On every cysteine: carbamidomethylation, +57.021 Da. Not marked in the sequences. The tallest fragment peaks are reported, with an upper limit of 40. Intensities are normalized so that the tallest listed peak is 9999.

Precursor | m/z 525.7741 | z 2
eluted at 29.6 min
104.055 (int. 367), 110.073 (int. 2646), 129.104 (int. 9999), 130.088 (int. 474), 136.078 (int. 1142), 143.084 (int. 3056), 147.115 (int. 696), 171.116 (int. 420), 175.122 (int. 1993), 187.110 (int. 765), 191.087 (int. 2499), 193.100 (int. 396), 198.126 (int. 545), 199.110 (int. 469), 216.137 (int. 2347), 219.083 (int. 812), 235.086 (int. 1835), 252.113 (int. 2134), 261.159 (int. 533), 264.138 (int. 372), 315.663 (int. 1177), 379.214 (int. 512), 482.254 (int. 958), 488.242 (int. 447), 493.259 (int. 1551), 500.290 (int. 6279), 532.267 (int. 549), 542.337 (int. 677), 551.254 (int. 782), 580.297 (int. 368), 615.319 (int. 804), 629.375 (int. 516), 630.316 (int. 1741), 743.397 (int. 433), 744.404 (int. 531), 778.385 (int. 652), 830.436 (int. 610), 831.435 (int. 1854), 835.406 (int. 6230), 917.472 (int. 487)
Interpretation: SKGYDPIDR
Probability correct: 99%
Modified residues: none
Mass error: +18.5 ppm
Observed mass: 1049.534 Da
Order taken from the database: P6-D8
Identified fragments: 175.12 -> y1; 500.29 -> y4; 615.32 -> y5; 778.39 -> y6; 835.41 -> y7; 482.25 -> y8²⁺; 216.14 -> b2; 551.25 -> b5; 198.13 -> b2-H2O; 199.11 -> b2-NH3; 136.08 -> Imm-Y
Probable co-eluting peptide: NHYGNASSIHNFGR, charge 3, m/z 525.25; its peaks: 252.11 -> b2; 379.21 -> y3; 493.26 -> y4; 630.32 -> y5; 830.44 -> y7; 917.47 -> y8

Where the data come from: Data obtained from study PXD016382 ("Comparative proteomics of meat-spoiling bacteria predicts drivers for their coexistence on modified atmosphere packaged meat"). Experimental condition: material: bacterial cells; medium: meat simulation medium; time: exponential growth phase. Proteolysis: trypsin. The instrument was Q Exactive HF-X, and the fragmentation method was HCD.